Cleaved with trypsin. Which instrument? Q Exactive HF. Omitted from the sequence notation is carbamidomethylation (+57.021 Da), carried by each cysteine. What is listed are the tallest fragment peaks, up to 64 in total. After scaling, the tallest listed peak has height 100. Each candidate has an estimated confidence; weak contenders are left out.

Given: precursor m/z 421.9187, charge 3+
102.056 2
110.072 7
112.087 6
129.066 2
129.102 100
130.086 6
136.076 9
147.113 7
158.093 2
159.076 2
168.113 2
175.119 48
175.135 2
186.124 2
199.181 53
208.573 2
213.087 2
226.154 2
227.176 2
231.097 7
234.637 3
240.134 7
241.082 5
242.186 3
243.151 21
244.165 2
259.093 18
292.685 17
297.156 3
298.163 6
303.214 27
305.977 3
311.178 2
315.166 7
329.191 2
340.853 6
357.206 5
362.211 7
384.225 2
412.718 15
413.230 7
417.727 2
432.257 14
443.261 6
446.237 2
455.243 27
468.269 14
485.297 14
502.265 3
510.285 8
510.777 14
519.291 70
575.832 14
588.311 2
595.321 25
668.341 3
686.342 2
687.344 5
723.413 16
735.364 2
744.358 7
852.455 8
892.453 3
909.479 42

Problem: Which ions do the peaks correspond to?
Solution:
175.119  y1 +R
432.257  y4 +LGS
595.321  y5 +Y
298.163  y5 2+
723.413  y6 +K
362.211  y6 2+
519.291  y10 2+
575.832  y11 2+ +L
384.225  y11 3+
227.176  b2 +LL
158.093  y1-NH3
510.285  y10-H2O 2+
510.777  y10-NH3 2+
199.181  a2
315.166  GVGT internal
112.087  R-NH3 immonium
136.076  Y immonium

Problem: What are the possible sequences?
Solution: LLGVGTKYLGSR [confident, 99%]